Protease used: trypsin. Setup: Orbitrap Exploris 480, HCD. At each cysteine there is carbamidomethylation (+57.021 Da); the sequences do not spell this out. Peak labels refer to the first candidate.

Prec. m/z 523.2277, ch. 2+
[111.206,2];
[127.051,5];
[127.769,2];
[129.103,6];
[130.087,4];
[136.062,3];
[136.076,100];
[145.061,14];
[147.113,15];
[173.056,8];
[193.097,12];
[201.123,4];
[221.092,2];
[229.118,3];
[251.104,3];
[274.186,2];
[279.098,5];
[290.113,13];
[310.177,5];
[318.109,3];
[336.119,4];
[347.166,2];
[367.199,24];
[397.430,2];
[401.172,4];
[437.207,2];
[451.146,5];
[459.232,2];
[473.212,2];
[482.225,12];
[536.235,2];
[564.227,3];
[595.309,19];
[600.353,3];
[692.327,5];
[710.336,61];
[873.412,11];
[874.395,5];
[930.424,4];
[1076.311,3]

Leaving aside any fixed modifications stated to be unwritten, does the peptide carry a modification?
No reportable modification.

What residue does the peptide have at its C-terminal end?
Residue: lysine (K).

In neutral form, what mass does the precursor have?
Neutral mass = 2 × (m/z − 1.00728) = 1044.441 Da.

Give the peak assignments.
129.103 [y1-H2O] | 130.087 [y1-NH3] | 136.076 [Imm-Y] | 145.061 [a2] | 147.113 [y1] | 173.056 [b2] | 193.097 [internal GY-CO] | 201.123 [internal DL-CO] | 221.092 [internal GY] | 229.118 [internal DL] | 251.104 [internal YD-CO] | 279.098 [internal YD] | 310.177 [y2] | 318.109 [b3-H2O] | 336.119 [b3] | 367.199 [y3] | 437.207 [y7(2+)] | 451.146 [b4] | 482.225 [y4] | 536.235 [a5] | 564.227 [b5] | 595.309 [y5] | 692.327 [y6-H2O] | 710.336 [y6] | 873.412 [y7] | 930.424 [y8]

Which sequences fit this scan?
DGYDLDGYK (0.99)

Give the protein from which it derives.
RRM domain-containing protein (RvY_15236-1, A0A1D1VYY2, Ramazzottius varieornatus), residues 71 to 79 (not unique: other genes encoding it, 1).

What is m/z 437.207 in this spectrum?
The ion observed at m/z 437.207 is y7(2+). It represents the last 7 residues (YDLDGYK), charge 2+.

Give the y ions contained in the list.
y1, y2, y3, y4, y5, y6, y7 and y8.